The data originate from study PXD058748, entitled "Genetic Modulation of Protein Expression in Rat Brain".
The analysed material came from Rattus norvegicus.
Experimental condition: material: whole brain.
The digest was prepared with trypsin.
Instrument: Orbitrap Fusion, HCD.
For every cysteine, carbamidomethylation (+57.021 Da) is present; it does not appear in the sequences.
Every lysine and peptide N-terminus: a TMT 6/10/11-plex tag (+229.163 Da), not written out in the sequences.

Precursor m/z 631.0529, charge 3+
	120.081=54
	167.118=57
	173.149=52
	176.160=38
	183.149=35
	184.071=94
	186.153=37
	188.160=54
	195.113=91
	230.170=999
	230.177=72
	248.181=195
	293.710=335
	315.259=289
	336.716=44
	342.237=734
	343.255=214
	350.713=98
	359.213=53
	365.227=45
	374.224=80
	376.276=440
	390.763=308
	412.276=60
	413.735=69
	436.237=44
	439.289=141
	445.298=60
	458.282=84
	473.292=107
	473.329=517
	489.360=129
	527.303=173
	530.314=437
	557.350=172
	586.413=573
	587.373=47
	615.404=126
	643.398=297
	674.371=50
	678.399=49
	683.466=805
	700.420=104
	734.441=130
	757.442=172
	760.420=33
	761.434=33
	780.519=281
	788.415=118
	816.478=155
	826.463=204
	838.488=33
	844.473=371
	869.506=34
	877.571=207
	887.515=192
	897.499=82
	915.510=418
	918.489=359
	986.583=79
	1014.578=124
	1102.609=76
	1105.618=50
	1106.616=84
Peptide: GSVGIGGSAVPPPPIK, almost certain
Modifications: only the fixed ones
Error: +1.3 ppm
Matched intensity: 69%
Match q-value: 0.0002
From protein: YTH domain-containing family protein (Ythdf3, A6IH99)
Observed mass: 1890.137 Da
Assigned peaks:
m/z 376.276: y1
m/z 489.360: y2
m/z 586.413: y3
m/z 293.710: y3^2
m/z 683.466: y4
m/z 342.237: y4^2
m/z 780.519: y5
m/z 390.763: y5^2
m/z 877.571: y6
m/z 439.289: y6^2
m/z 374.224: b2
m/z 473.292: b3
m/z 530.314: b4
m/z 643.398: b5
m/z 700.420: b6
m/z 757.442: b7
m/z 844.473: b8
m/z 915.510: b9
m/z 1014.578: b10
m/z 826.463: b8-H2O
m/z 897.499: b9-H2O
m/z 445.298: a3
m/z 615.404: a5
m/z 816.478: a8
m/z 887.515: a9
m/z 986.583: a10
m/z 167.118: int. PP-CO
m/z 195.113: int. PP
m/z 230.170: intact tag